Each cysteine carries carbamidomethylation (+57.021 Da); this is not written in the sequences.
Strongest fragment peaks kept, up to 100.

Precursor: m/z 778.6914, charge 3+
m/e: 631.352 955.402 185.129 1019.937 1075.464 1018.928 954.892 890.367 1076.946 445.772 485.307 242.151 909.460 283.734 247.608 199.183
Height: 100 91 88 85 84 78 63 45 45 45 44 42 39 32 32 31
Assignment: AILQENGCLSDSDMFSQAGLR and a sodium ion in place of a proton (+21.982 Da), position not fixed by the fragments [40%]
Precursor neutral mass: 2333.052 Da
Peak assignments: 631.352: y6+, 955.402: y17++ isotope, 185.129: b2+, 1075.464: y19++, 1018.928: y18++, 954.892: y17++, 890.367: y16++, 242.151: LQ internal, 909.460: y8+

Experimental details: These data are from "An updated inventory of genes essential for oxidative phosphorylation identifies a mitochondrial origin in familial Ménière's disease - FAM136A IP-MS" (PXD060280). Taxonomy: Homo sapiens. The study builds an inventory of genes needed for oxidative phosphorylation and focuses on FAM136A, a gene linked to familial Ménière's disease, which supports inter-membrane space protein homeostasis. This dataset is an immunoprecipitation-mass spectrometry experiment in K562 cells that compares FAM136A pull-downs with GFP control pull-downs to find FAM136A interactors. Protease used: trypsin. Fragmentation: HCD; instrument: Orbitrap Exploris 480.